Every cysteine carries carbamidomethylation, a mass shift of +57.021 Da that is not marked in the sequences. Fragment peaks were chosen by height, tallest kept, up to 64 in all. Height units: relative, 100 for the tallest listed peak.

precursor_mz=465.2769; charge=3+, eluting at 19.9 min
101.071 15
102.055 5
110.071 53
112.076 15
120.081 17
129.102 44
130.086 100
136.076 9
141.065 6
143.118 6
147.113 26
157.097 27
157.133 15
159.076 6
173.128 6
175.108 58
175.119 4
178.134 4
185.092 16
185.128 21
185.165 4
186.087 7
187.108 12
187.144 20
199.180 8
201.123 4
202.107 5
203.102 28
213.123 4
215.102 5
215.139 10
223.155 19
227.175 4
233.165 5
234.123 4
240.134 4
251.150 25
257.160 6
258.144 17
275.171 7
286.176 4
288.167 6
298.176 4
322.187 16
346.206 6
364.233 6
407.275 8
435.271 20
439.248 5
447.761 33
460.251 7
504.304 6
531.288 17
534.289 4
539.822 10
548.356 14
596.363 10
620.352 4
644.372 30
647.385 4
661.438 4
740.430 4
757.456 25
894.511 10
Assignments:
147.11 y1
275.17 y2
346.21 y3
460.25 y4
531.29 y5
644.37 y6
757.46 y7
894.51 y8
447.76 y8^2
504.30 y9^2
539.82 y10^2
596.36 y11^2
203.10 b2
129.10 y1-H2O
130.09 y1-NH3
257.16 y2-H2O
258.14 y2-NH3
740.43 y7-NH3
439.25 y8-NH3^2
185.09 b2-H2O
298.18 b3-H2O
175.11 a2
157.13 internal LA-CO
185.13 internal LA
186.09 internal AN
187.14 internal TL-CO
199.18 internal II-CO
215.14 internal TL
223.16 internal LH-CO
227.18 internal II
251.15 internal LH
286.18 internal TLA
322.19 internal ALH
364.23 internal LHI
435.27 internal LALH
101.07 immonium Q
110.07 immonium H
Peptide: TTLALHIIANAQK (high)
PTMs: none
Share of listed intensity explained: 78%
Bonds covered: 11 of 12
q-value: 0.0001
Protein's organism: Coprothermobacter proteolyticus
Neutral mass: 1392.809 Da
Order taken from the database: none

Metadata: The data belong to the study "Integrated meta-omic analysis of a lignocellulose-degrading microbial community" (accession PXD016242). Conditions of this sample: organism: SEM1b microbial consortium (Ruminiclostridium thermocellum, Coprothermobacter proteolyticus, Methanothermobacter thermautotrophicus and others); material: cells from culture; medium: spruce cellulose medium; time: 13 h. enzyme=trypsin. Instrument: Q Exactive (fragmentation by HCD).